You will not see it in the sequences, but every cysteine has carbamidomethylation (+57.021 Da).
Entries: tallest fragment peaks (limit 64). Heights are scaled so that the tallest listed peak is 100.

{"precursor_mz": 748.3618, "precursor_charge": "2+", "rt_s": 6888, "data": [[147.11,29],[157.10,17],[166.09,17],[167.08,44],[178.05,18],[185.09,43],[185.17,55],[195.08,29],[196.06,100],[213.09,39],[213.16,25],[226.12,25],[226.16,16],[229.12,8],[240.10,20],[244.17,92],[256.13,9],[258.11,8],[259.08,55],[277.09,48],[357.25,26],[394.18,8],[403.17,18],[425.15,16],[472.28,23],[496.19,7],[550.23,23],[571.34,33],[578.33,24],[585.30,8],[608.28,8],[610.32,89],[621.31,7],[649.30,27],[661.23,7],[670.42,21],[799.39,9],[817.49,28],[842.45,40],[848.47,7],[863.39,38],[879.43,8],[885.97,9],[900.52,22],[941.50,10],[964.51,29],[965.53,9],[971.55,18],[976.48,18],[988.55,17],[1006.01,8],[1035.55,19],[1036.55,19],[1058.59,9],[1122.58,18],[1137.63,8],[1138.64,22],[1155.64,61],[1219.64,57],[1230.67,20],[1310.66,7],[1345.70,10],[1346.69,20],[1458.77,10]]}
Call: EM[+15.9949]PSAM[+15.9949]FVVDLPK
Reliability: very high, 99%
Mods: oxidation on M2 and oxidation on M6
Molecular formula: C66H106N14O21S2
Precursor error: -0.5 ppm
Explained intensity: 53%
Cleavages seen: 11 of 12
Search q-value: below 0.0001
From protein: Small ribosomal subunit protein uS2 (rpsB, Q6MGY6)
Residues: 156-168
Order taken from the database: E1-M2
Explained peaks: 147.11 -> y1, 213.09 -> b2-CH4SO, 226.16 -> y2-H2O, 244.17 -> y2, 256.13 -> internal PSA, 259.08 -> b2-H2O, 277.09 -> b2, 357.25 -> y3, 394.18 -> internal M[+15.9949]FV, 403.17 -> internal M[+15.9949]PSA, 472.28 -> y4, 550.23 -> internal PSAM[+15.9949]F, 571.34 -> y5, 578.33 -> y11-CH4SO 2+, 610.32 -> y11 2+, 649.30 -> internal PSAM[+15.9949]FV, 661.23 -> b6-H2O, 670.42 -> y6, 817.49 -> y7, 900.52 -> y8-CH4SO, 964.51 -> y8, 1035.55 -> y9, 1036.55 -> y9 13C, 1058.59 -> y10-CH4SO, 1122.58 -> y10, 1155.64 -> y11-CH4SO, 1219.64 -> y11

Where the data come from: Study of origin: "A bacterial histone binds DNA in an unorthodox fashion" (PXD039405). The sample: organism: Bdellovibrio bacteriovorus; material: cells; extract: whole cell extract; method: Q Exactive, HCD, 120 min gradient. Proteolysis was carried out with trypsin. Fragmentation: HCD.